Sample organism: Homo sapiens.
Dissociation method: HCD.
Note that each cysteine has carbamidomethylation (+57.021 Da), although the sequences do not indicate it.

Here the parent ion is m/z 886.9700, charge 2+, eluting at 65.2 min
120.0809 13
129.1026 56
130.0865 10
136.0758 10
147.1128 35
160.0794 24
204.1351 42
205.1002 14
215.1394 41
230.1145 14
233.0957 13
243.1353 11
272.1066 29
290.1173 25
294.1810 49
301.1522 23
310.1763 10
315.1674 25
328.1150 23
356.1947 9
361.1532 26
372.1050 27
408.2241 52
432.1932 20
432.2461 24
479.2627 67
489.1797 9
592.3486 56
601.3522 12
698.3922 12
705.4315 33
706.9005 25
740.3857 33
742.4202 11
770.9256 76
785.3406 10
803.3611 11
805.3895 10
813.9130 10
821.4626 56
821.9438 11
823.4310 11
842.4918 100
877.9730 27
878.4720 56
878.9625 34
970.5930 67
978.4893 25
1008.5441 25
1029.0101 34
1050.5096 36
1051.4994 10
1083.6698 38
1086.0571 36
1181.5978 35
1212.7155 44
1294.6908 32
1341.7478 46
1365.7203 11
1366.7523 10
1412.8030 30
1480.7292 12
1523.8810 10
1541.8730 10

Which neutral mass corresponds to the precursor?
M = (m/z − 1.00728) × 2 = 1771.925 Da.

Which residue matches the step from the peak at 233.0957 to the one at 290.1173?
The residue matching the gap of 57.0216 is glycine (G), residue mass 57.0215.

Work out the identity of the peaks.
y1: 147.1128
y2: 294.1810
y3: 408.2241
y4: 479.2627
y5: 592.3486
y6: 705.4315
y7: 842.4918
y8: 970.5930
y9: 1083.6698
y10: 1212.7155
y11: 1341.7478
y12: 1412.8030
y12 2+: 706.9005
y13 2+: 742.4202
y14 2+: 770.9256
y15 2+: 821.4626
b2: 233.0957
b3: 290.1173
b4: 361.1532
b5: 432.1932
b8: 803.3611
b11: 1181.5978
b12: 1294.6908
b13: 1365.7203
b14 2+: 740.3857
b15 2+: 813.9130
y1-H2O: 129.1026
y1-NH3: 130.0865
y12-NH3 2+: 698.3922
b3-H2O: 272.1066
b8-H2O: 785.3406
b10-H2O: 1050.5096
b10-NH3: 1051.4994
a2: 205.1002
parent-H2O 2+: 877.9730
parent-NH3 2+: 878.4720
internal Q[+0.9840]I-CO: 215.1394
internal TGA: 230.1145
internal Q[+0.9840]I: 243.1353
internal TGAA: 301.1522
F immonium: 120.0809

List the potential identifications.
MTGAAEQ[+0.9840]IKHILANFK
Reliability: confident

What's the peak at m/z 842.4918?
m/z 842.4918 represents y7, namely the last 7 residues (HILANFK), charge 1+.

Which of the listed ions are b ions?
b2, b3, b4, b5, b8, b11, b12, b13, b14 and b15.